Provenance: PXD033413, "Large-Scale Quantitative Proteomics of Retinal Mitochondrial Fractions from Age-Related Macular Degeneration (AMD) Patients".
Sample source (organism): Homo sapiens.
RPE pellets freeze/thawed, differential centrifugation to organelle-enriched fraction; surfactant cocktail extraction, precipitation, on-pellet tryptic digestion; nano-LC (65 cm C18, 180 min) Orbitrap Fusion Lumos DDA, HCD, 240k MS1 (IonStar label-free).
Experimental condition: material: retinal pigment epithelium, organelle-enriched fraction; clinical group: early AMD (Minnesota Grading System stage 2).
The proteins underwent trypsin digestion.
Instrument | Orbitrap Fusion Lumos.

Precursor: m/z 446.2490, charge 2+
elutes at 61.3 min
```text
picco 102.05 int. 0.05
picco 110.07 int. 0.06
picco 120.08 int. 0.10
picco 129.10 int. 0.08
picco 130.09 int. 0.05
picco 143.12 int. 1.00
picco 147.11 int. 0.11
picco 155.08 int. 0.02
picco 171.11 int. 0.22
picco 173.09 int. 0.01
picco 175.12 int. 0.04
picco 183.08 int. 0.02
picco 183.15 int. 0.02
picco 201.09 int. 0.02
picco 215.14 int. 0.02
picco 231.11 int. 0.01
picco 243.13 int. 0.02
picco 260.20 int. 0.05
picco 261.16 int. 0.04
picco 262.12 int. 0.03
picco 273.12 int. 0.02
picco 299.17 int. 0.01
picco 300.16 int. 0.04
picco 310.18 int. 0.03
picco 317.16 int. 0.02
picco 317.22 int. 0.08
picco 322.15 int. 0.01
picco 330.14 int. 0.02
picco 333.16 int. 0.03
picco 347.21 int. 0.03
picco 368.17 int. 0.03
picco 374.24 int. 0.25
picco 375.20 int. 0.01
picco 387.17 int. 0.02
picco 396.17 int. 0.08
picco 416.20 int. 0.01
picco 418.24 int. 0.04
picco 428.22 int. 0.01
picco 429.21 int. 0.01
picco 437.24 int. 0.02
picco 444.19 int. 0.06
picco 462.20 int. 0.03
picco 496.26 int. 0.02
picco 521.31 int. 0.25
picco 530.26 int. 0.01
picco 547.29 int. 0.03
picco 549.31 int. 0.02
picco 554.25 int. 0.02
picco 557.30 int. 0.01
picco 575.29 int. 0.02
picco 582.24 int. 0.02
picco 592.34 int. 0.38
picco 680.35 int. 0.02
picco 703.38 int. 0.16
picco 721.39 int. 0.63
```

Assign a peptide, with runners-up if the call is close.
GLEAFGGLK (confident, 99%)

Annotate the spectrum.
[(102.05, "Imm-E"), (120.08, "Imm-F"), (129.10, "y1-H2O"), (130.09, "y1-NH3"), (143.12, "a2"), (147.11, "y1"), (171.11, "b2"), (173.09, "EA-CO internal"), (183.08, "EA-H2O internal"), (201.09, "EA internal"), (215.14, "LE-CO internal"), (243.13, "LE internal"), (260.20, "y2"), (261.16, "y5++"), (262.12, "FGG internal"), (300.16, "b3"), (317.22, "y3"), (333.16, "AFGG internal"), (374.24, "y4"), (375.20, "FGGL internal"), (437.24, "parent-H2O++"), (521.31, "y5"), (547.29, "a6"), (575.29, "b6"), (592.34, "y6"), (703.38, "y7-H2O"), (721.39, "y7")]

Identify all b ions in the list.
b2, b3 and b6.

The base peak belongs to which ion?
The signal at m/z 143.12 corresponds to a2, namely the first 2 residues (GL), charge 1+, minus CO.

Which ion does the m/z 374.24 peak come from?
Peak at m/z 374.24, assigned y4: the last 4 residues (GGLK), charge 1+.